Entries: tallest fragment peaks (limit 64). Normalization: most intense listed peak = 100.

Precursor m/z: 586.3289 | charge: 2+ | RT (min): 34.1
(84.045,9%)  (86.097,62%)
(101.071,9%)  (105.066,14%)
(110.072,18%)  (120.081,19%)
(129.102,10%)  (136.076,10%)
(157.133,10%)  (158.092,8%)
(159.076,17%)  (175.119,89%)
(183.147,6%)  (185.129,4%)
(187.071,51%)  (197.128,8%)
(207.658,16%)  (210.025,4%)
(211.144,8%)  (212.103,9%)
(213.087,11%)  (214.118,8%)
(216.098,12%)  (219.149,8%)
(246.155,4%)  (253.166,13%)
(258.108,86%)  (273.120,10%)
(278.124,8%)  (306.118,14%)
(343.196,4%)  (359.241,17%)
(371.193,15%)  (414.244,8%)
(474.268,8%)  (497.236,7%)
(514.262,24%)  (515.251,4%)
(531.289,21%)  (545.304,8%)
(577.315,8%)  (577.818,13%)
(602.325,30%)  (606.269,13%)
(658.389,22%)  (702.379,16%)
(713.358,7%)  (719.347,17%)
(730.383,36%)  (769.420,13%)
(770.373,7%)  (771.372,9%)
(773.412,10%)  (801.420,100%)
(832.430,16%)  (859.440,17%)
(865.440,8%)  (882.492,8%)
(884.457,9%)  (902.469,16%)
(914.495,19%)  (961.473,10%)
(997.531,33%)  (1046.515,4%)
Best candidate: LREDLAALDR
Conf.: 90%
Not ruled out: nothing close
Modifications: none
Molecular formula: C49H86N16O17
Matched intensity: 29%
Bond coverage: 6 of 9
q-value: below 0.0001
Protein: Aspartate ammonia-lyase (RAM_12240, A0A9R0NUM2)
Residues: 160-169
Species: Amycolatopsis mediterranei
Observed mass: 1170.643 Da
Peak annotations:
mz,ion
84.05,immonium E-H2O
86.10,immonium L/I
158.09,y1-NH3
175.12,y1
253.17,b2-NH3
273.12,y2-NH3
474.27,y4
497.24,b4-NH3
514.26,b4
545.30,y5
577.32,prec-H2O 2+
658.39,y6
769.42,b7
773.41,y7
997.53,b9
Probably mixed in: DAAIAQAGDLAR (2+, m/z 586.30): b2 187.07, y2 246.16, b3 258.11, y3 359.24, b4 371.19, y5 531.29, y6 602.33, y7 730.38, y8 801.42

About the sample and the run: Taxon: Amycolatopsis mediterranei S699. Sample conditions: material: cells. Cleavage enzyme: trypsin. Measurements were performed with Q Exactive as the instrument.